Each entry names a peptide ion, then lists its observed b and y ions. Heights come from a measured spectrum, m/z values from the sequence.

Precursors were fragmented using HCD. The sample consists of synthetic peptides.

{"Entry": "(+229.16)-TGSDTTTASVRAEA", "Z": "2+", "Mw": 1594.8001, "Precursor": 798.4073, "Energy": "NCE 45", "mz_array": [331.218, 388.239, 446.236, 475.271, 545.304, 590.298, 632.336, 691.346, 792.394, 893.441, 905.469, 964.478, 1006.516, 1051.510], "intensity_array": [26, 19, 16, 19, 9, 100, 10, 30, 34, 25, 15, 14, 56, 21], "ion": ["b1", "b2", "y4", "b3", "y5", "b4", "y6", "b5", "b6", "b7", "y9", "b8", "y10", "b9"]}

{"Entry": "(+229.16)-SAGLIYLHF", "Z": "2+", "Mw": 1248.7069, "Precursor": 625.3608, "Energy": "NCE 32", "mz_array": [166.086, 303.145, 317.202, 388.239, 416.229, 445.261, 542.821, 558.345, 671.429, 834.492, 947.576], "intensity_array": [2, 52, 2, 2, 6, 4, 15, 32, 67, 100, 79], "ion": ["y1", "y2", "b1", "b2", "y3", "b3", "b8(2+)", "b4", "b5", "b6", "b7"]}

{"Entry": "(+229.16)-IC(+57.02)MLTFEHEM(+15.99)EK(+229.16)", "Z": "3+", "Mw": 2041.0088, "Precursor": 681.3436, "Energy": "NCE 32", "mz_array": [326.681, 343.254, 376.276, 459.731, 503.285, 505.318, 524.253, 597.787, 631.317, 634.325, 648.311, 652.354, 695.838, 704.853, 769.356, 781.396, 833.877, 848.457, 850.388, 918.455, 995.526, 1124.568, 1261.627], "intensity_array": [3, 13, 45, 52, 10, 32, 7, 6, 65, 21, 4, 33, 58, 4, 9, 38, 5, 47, 7, 16, 29, 100, 5], "ion": ["y3(2+)", "b1", "y1", "y5(2+)", "b2", "y2", "y6(2+)", "y7(2+)", "b8(2+)", "b3", "y8(2+)", "y3", "b9(2+)", "y9(2+)", "b10(2+)", "y4", "b11(2+)", "b5", "y11(2+)", "y5", "b6", "b7", "b8"]}

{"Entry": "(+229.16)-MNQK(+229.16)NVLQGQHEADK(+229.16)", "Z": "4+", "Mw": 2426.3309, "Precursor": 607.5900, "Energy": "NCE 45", "mz_array": [361.211, 376.276, 414.724, 475.254, 480.789, 491.303, 537.810, 562.340, 587.344, 603.312, 643.886, 691.382, 707.916, 736.426, 800.456, 828.441, 960.570, 1013.521, 1074.613, 1173.681, 1286.766], "intensity_array": [14, 67, 7, 12, 29, 24, 100, 56, 60, 10, 32, 36, 19, 14, 6, 7, 1, 1, 4, 2, 1], "ion": ["b1", "y1", "y5(2+)", "b2", "b4(2+)", "y2", "b5(2+)", "y3", "b6(2+)", "b3", "b7(2+)", "y4", "b8(2+)", "b9(2+)", "b10(2+)", "y5", "b4", "y7", "b5", "b6", "b7"]}

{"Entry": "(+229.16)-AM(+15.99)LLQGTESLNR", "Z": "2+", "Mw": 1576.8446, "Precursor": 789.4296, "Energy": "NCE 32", "mz_array": [175.119, 289.162, 301.207, 402.246, 448.243, 489.278, 561.327, 618.321, 674.411, 719.368, 776.390, 802.469, 859.491, 904.448, 960.539, 1017.532, 1089.581, 1130.616, 1176.613, 1277.652, 1289.697, 1403.740], "intensity_array": [77, 13, 95, 13, 35, 100, 33, 20, 46, 13, 75, 37, 11, 66, 9, 67, 24, 47, 14, 14, 7, 13], "ion": ["y1", "y2", "b1", "y3", "b2", "y4", "b3", "y5", "b4", "y6", "y7", "b5", "b6", "y8", "b7", "y9", "b8", "y10", "b9", "y11", "b10", "b11"]}

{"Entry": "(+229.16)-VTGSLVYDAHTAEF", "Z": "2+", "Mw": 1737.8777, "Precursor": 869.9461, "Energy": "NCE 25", "mz_array": [329.239, 430.286, 467.214, 574.340, 604.273, 636.843, 675.310, 687.367, 722.885, 786.492, 787.407, 790.337, 949.556, 953.400, 1064.583, 1135.620, 1272.679, 1410.654], "intensity_array": [6, 2, 3, 1, 9, 36, 12, 59, 33, 10, 100, 2, 4, 3, 17, 16, 2, 2], "ion": ["b1", "b2", "y4", "b4", "y5", "b10(2+)", "y6", "b11(2+)", "b12(2+)", "b6", "b13(2+)", "y7", "b7", "y8", "b8", "b9", "b10", "y13"]}

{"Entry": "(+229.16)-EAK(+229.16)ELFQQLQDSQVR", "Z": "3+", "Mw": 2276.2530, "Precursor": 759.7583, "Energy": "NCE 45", "mz_array": [175.119, 274.187, 359.213, 394.258, 430.250, 458.779, 489.278, 515.321, 588.855, 604.305, 652.884, 716.914, 732.363, 787.508, 845.448, 916.550, 973.506, 1029.635, 1101.565, 1176.703, 1248.633, 1304.761, 1361.717], "intensity_array": [78, 12, 44, 12, 22, 62, 100, 35, 20, 13, 17, 8, 9, 6, 11, 11, 6, 4, 4, 2, 4, 1, 3], "ion": ["y1", "y2", "b1", "b3(2+)", "b2", "b4(2+)", "y4", "b5(2+)", "b6(2+)", "y5", "b7(2+)", "b8(2+)", "y6", "b3", "y7", "b4", "y8", "b5", "y9", "b6", "y10", "b7", "y11"]}

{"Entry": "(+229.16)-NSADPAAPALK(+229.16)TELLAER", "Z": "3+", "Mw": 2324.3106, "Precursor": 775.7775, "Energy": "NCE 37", "mz_array": [175.119, 304.162, 344.213, 375.199, 431.245, 488.283, 502.282, 594.861, 601.367, 617.309, 651.403, 714.362, 730.409, 735.448, 747.938, 770.967, 785.399, 798.461, 806.485, 831.457, 855.012, 856.436, 862.983, 912.525, 919.525, 976.067, 991.560, 1011.585, 1024.526, 1076.107, 1188.715, 1469.889], "intensity_array": [24, 1, 10, 3, 9, 3, 8, 2, 8, 100, 3, 1, 2, 31, 4, 9, 12, 1, 2, 6, 56, 13, 6, 2, 3, 2, 1, 1, 1, 3, 2, 4], "ion": ["y1", "y2", "b1", "y3", "b2", "y4", "b3", "y8(2+)", "y5", "b4", "y9(2+)", "b5", "y6", "y11(2+)", "b11(2+)", "y12(2+)", "b6", "b12(2+)", "y13(2+)", "y7", "y14(2+)", "b7", "b13(2+)", "y15(2+)", "b14(2+)", "b15(2+)", "y17(2+)", "b16(2+)", "b9", "b17(2+)", "y8", "y11"]}